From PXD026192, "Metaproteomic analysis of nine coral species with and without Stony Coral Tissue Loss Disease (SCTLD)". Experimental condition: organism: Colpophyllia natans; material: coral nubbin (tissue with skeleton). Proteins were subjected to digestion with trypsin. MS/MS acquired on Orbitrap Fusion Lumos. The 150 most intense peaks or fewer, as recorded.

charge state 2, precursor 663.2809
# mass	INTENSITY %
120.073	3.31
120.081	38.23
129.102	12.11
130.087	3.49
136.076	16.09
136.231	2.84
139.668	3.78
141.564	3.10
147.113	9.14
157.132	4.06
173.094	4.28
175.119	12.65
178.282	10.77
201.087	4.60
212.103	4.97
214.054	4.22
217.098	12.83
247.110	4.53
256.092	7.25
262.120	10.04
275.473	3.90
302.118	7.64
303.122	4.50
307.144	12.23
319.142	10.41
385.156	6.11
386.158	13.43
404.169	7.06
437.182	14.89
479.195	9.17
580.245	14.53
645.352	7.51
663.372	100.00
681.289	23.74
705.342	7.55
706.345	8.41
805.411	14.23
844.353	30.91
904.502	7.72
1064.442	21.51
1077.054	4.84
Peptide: FNGYYTTGDGCK
Match confidence: confident, 99%
Competing matches: none
Calculated monoisotopic mass: 1324.5394 Da; Explained intensity: 44%; Cleavages seen: 8 of 11; Order not shown by the fragments: F1-N2, G8-D9, G10-C11
Fragment ions:
  120.081 immonium F
  129.102 y1-H2O
  130.087 y1-NH3
  136.076 immonium Y
  147.113 y1
  262.120 b2
  302.118 b3-NH3
  307.144 y3
  319.142 b3
  479.195 y5
  580.245 y6
  681.289 y7
  844.353 y8
  1064.442 y10